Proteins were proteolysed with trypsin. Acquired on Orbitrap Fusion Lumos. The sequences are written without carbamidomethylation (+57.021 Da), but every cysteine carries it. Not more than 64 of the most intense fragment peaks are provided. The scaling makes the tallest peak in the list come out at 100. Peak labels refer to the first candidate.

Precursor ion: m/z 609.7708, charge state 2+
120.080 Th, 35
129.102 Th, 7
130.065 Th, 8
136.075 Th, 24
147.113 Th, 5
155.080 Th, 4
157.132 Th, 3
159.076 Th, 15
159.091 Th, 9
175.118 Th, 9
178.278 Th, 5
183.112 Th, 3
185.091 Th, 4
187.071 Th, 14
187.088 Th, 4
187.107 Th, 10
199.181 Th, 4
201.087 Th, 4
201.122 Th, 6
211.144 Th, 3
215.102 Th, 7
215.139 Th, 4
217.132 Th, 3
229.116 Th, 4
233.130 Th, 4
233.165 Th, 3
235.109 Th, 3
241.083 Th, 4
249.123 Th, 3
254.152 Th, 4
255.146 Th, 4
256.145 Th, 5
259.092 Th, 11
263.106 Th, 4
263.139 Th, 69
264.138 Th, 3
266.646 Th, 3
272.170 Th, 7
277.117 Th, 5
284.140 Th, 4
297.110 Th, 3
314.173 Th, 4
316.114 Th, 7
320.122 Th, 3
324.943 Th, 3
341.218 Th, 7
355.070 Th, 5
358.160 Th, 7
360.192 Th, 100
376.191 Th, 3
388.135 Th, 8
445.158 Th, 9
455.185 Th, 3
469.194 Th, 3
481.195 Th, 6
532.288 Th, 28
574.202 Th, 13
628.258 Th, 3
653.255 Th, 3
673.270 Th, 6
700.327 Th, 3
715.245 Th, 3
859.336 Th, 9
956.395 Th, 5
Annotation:
y2	263.139
y3	360.192
b2	187.071
b3	316.114
b4	445.158
b5	574.202
b6	673.270
b7	859.336
b8	956.395
a2	159.076
AE internal	201.087
EV-CO internal	201.122
EV internal	229.116
EE-H2O internal	241.083
WP-CO internal	256.145
EE internal	259.092
WP internal	284.140
EEV internal	358.160
EEE internal	388.135
Imm-F	120.080
Imm-W	159.091
Likeliest peptide: DAEEEVWPPF
Probability: 99%
Theoretical neutral mass: 1217.5241 Da
Mass error: +2.4 ppm
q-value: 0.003
Precursor neutral mass: 1217.527 Da